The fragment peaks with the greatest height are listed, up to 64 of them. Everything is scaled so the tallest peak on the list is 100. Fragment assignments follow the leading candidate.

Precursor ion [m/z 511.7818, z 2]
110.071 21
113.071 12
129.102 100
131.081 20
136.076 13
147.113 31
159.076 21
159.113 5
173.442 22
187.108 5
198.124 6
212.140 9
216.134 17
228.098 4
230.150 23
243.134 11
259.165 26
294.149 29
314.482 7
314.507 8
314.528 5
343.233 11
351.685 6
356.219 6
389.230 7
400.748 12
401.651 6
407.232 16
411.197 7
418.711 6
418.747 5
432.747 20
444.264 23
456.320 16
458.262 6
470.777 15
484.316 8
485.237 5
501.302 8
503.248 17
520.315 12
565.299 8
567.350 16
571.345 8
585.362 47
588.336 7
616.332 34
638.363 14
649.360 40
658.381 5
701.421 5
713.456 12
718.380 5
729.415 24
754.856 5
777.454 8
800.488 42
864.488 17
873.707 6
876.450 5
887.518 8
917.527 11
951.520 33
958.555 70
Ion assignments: y(1)-H2O = 129.102; a(2) = 131.081; y(1) = 147.113; b(2) = 159.076; b(3)-H2O = 228.098; y(2)-CH4SO = 230.150; y(2) = 294.149; y(3)-CH4SO = 343.233; int ELL = 356.219; y(6)++ = 389.230; y(7)-CH4SO++ = 400.748; y(3) = 407.232; y(7)++ = 432.747; y(4)-CH4SO = 456.320; int SKEL = 458.262; int KELL = 484.316; b(5)-H2O = 485.237; b(5) = 503.248; y(4) = 520.315; y(5)-CH4SO = 585.362; a(6) = 588.336; b(6) = 616.332; y(5) = 649.360; a(7) = 701.421; y(6)-CH4SO = 713.456; b(7) = 729.415; y(6) = 777.454; y(7)-CH4SO = 800.488; y(7) = 864.488; b(8) = 876.450; y(8)-CH4SO = 887.518; y(8) = 951.520
Match: ASSKELLM[Oxidation]K (99%)
Mods: oxidation on M8
Elemental formula: C43H79N11O15S
Share of listed intensity explained: 62%
Protein's organism: Homo sapiens
Neutral mass: 1021.549 Da

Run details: The sample analysed here came from Homo sapiens. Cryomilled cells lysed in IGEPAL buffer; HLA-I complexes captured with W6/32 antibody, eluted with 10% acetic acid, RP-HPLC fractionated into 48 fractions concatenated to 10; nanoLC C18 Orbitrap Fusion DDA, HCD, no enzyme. Keep in mind that nobody digested this sample with a protease before measuring it. MS used: Orbitrap Fusion.